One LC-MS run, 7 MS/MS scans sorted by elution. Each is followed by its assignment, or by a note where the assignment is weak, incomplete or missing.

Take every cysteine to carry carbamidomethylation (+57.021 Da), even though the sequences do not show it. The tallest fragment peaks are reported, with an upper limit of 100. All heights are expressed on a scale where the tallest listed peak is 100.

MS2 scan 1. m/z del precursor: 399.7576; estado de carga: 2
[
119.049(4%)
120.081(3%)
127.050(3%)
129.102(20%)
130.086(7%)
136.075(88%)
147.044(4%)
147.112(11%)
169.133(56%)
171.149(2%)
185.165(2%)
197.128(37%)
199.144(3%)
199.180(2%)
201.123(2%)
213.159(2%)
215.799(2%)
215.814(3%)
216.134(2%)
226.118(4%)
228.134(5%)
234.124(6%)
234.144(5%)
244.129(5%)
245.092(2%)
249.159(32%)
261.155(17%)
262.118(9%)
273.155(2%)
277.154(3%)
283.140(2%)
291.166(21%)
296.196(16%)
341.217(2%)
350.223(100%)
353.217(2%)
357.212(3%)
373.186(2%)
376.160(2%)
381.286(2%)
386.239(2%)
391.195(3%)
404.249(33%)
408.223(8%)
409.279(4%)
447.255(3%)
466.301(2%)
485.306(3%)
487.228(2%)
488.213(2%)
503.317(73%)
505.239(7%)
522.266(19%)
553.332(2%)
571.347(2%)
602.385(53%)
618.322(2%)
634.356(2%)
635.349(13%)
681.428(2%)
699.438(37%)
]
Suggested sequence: VPVVLGSK (prob. 0.98)
Theoretical neutral mass: 797.5011 Da | Intensity explained: 65% | Bonds covered: 7 of 7
Identified fragments: {"129.102": "y(1)-H2O+", "130.086": "y(1)-NH3+", "147.112": "y(1)+", "169.133": "a(2)+", "171.149": "int. VV-CO", "185.165": "int. VL-CO", "197.128": "b(2)+", "199.144": "int. VV", "213.159": "int. VL", "216.134": "y(2)-H2O+", "234.144": "y(2)+", "273.155": "y(3)-H2O+", "291.166": "y(3)+", "296.196": "b(3)+", "341.217": "y(7)-H2O++", "350.223": "y(7)++", "357.212": "int. VLGS", "386.239": "y(4)-H2O+", "404.249": "y(4)+", "409.279": "int. PVVL", "466.301": "int. PVVLG", "485.306": "y(5)-H2O+", "503.317": "y(5)+", "553.332": "int. PVVLGS", "602.385": "y(6)+", "681.428": "y(7)-H2O+", "699.438": "y(7)+"}

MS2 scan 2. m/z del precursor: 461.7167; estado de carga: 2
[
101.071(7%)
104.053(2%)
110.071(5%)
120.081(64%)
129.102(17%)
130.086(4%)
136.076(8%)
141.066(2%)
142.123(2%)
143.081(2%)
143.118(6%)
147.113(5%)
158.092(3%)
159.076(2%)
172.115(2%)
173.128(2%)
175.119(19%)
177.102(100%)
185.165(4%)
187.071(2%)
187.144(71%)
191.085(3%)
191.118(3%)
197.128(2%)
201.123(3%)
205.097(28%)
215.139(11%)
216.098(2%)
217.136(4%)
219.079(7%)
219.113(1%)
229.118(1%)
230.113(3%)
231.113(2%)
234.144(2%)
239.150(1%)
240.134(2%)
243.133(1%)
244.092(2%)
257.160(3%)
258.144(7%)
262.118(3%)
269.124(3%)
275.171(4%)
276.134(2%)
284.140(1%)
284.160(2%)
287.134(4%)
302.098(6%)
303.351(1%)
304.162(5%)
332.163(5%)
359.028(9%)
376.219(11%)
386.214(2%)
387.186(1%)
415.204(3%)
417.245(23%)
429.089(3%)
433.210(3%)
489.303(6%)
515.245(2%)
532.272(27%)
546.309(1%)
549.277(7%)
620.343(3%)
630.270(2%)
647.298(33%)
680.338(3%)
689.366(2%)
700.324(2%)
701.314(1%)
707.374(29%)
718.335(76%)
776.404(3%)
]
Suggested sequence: GFADDLER (prob. 0.98)
Theoretical neutral mass: 921.4192 Da | Intensity explained: 60% | Bonds covered: 7 of 7
Identified fragments: {"120.081": "Imm-F", "158.092": "y(1)-NH3+", "159.076": "int. AD-CO", "175.119": "y(1)+", "177.102": "a(2)+", "187.071": "int. AD", "191.118": "int. FA-CO", "201.123": "int. DL-CO", "205.097": "b(2)+", "215.139": "int. LE-CO", "219.113": "int. FA", "229.118": "int. DL", "243.133": "int. LE", "276.134": "b(3)+", "287.134": "y(2)-NH3+", "302.098": "int. ADD", "304.162": "y(2)+", "417.245": "y(3)+", "433.210": "y(7)++", "515.245": "y(4)-NH3+", "532.272": "y(4)+", "630.270": "y(5)-NH3+", "647.298": "y(5)+", "700.324": "y(6)-H2O+", "701.314": "y(6)-NH3+", "718.335": "y(6)+"}

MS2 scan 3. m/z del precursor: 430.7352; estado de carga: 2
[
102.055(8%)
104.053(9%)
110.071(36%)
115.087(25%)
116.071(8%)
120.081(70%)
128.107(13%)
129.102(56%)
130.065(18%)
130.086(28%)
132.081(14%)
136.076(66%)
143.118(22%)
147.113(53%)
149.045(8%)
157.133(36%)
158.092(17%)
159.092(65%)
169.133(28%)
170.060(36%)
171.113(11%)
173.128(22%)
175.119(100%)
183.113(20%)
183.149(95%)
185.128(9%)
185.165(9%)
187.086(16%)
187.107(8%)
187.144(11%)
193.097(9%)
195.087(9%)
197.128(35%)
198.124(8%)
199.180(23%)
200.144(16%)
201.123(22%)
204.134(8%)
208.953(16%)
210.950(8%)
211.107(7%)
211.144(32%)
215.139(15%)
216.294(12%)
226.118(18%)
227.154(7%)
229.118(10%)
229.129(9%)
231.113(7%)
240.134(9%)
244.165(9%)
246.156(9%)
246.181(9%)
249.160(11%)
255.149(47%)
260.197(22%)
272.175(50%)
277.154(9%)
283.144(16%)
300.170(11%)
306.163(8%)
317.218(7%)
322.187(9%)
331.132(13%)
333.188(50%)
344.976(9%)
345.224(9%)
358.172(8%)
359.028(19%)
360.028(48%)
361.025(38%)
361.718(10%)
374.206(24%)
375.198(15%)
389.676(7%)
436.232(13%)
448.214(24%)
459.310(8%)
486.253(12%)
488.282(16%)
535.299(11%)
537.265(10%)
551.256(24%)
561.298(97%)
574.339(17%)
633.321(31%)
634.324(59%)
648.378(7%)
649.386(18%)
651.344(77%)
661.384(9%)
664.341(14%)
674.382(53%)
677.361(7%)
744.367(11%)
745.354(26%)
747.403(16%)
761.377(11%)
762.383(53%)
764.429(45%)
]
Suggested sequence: WLIDSAR (prob. 0.95)
Theoretical neutral mass: 859.4552 Da | Intensity explained: 21% | Bonds covered: 6 of 6
Identified fragments: {"158.092": "y(1)-NH3+", "159.092": "Imm-W", "175.119": "y(1)+", "229.129": "y(2)-NH3+", "246.156": "y(2)+", "272.175": "a(2)+", "300.170": "b(2)+", "333.188": "y(3)+", "448.214": "y(4)+", "561.298": "y(5)+", "674.382": "y(6)+"}

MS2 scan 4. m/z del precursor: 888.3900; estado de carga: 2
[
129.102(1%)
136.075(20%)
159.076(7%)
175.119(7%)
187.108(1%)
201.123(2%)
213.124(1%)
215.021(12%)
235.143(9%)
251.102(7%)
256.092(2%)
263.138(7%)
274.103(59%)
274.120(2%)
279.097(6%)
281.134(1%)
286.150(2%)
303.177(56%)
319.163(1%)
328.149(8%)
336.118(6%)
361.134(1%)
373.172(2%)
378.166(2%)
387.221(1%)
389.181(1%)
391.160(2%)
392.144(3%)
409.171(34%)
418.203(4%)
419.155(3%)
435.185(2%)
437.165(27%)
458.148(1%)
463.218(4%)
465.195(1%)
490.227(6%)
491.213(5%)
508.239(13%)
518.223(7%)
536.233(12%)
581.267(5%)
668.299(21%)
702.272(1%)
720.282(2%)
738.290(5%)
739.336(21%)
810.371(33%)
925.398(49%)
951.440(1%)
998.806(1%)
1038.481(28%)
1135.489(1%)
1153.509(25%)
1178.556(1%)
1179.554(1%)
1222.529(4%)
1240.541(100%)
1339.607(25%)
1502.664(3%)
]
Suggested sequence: none found

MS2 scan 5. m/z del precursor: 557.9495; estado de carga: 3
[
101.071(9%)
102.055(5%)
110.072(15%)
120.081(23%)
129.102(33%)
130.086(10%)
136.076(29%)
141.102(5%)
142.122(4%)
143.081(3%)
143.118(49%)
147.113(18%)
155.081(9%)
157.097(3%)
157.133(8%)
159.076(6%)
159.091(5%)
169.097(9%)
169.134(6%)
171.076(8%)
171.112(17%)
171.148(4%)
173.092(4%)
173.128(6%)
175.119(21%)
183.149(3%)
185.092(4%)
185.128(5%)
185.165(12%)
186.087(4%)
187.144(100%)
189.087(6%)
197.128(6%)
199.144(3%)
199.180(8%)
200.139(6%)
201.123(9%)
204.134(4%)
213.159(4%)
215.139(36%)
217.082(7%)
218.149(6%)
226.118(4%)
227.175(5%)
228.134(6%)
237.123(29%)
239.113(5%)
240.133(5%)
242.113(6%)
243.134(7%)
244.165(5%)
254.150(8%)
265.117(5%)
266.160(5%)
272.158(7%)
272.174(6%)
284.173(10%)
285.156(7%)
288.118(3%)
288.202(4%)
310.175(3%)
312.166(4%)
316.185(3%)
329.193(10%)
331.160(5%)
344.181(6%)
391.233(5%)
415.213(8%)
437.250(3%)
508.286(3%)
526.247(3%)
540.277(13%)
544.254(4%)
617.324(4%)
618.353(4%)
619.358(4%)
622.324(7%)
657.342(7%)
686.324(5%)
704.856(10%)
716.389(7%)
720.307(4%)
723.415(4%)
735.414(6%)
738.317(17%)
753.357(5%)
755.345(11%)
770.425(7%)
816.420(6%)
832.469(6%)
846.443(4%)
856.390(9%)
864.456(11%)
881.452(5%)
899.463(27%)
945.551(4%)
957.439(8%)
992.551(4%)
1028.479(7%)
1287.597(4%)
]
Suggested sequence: TYSQAEKELNAYVR (prob. 0.90)
Theoretical neutral mass: 1670.8264 Da | Intensity explained: 15% | Bonds covered: 8 of 13
Identified fragments: {"101.071": "Imm-Q", "102.055": "Imm-E", "136.076": "Imm-Y", "175.119": "y(1)+", "237.123": "a(2)+", "265.117": "b(2)+", "437.250": "y(3)+", "508.286": "y(4)+", "622.324": "y(5)+", "735.414": "y(6)+", "846.443": "y(7)-H2O+", "864.456": "y(7)+", "992.551": "y(8)+"}

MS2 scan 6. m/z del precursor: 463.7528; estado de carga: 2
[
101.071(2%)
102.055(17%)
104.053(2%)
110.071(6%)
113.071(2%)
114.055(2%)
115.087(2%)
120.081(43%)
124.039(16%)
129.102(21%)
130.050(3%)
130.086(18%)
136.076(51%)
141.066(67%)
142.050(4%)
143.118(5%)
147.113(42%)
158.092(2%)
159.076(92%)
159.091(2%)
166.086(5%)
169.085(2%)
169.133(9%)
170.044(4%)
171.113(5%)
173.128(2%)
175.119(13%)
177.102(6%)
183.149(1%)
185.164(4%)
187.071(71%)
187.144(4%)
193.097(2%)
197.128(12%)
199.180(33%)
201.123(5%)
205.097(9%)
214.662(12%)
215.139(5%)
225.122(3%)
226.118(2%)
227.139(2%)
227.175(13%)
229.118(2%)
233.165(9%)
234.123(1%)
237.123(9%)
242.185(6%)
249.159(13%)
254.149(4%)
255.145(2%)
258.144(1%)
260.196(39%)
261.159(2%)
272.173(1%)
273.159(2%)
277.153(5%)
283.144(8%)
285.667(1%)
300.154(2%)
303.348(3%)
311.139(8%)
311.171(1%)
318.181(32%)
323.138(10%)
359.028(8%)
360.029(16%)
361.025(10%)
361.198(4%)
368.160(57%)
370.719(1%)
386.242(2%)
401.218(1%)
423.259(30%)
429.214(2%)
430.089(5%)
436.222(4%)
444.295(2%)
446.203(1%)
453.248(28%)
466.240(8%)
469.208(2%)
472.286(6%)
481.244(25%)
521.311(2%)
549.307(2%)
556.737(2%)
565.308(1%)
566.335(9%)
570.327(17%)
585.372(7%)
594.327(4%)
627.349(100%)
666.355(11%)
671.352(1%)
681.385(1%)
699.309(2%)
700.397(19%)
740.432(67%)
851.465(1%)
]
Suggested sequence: GELGFYIK (prob. 0.90)
Theoretical neutral mass: 925.4909 Da | Intensity explained: 63% | Bonds covered: 6 of 7
Identified fragments: {"102.055": "Imm-E", "120.081": "Imm-F", "129.102": "y(1)-H2O+", "130.086": "y(1)-NH3+", "136.076": "Imm-Y", "143.118": "int. LG-CO", "147.113": "y(1)+", "159.076": "a(2)+", "171.113": "int. LG", "177.102": "int. GF-CO", "187.071": "b(2)+", "205.097": "int. GF", "242.185": "y(2)-H2O+", "260.196": "y(2)+", "277.153": "y(4)-NH3++", "283.144": "int. FY-CO", "285.667": "y(4)++", "300.154": "b(3)+", "311.139": "int. FY", "318.181": "int. LGF", "368.160": "int. GFY", "370.719": "y(6)++", "423.259": "y(3)+", "481.244": "int. LGFY", "570.327": "y(4)+", "627.349": "y(5)+", "740.432": "y(6)+", "851.465": "y(7)-H2O+"}

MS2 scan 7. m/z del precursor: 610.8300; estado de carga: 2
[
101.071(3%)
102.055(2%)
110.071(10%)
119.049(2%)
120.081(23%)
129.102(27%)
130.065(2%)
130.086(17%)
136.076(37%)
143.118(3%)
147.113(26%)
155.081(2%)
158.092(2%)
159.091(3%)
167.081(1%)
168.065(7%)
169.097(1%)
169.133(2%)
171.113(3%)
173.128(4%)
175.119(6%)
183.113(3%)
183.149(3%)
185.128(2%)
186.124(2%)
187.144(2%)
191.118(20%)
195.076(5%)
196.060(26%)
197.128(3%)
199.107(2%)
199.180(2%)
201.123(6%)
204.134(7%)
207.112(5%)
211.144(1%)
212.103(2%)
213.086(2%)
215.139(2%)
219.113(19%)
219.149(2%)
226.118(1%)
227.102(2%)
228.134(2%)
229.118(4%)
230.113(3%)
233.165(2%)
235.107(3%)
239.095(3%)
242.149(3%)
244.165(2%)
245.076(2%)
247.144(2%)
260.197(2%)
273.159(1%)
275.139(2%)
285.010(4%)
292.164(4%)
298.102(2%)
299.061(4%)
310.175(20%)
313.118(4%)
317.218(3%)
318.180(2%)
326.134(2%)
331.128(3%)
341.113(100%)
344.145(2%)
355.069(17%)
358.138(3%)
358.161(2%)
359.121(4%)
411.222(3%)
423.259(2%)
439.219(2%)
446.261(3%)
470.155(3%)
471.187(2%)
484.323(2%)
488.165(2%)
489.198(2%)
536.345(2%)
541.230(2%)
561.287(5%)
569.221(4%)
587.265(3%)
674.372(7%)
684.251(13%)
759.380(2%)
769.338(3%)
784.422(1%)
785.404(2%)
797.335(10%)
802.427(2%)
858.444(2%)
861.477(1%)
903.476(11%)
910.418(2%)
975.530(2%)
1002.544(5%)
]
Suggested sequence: no reliable match

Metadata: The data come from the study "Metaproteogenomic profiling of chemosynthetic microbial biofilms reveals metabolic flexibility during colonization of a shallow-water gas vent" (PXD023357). Experimental condition: organism: microbial mat metagenome (Epsilon- and Gammaproteobacteria); material: filamentous microbial biofilm; setting: shallow-water marine gas vent, about 3 m depth; extract: total protein, Laemmli buffer and urea, in-gel trypsin digest; method: label-free nanoLC-MS/MS, C18, Q Exactive HF, data-dependent acquisition. Proteolysis: trypsin.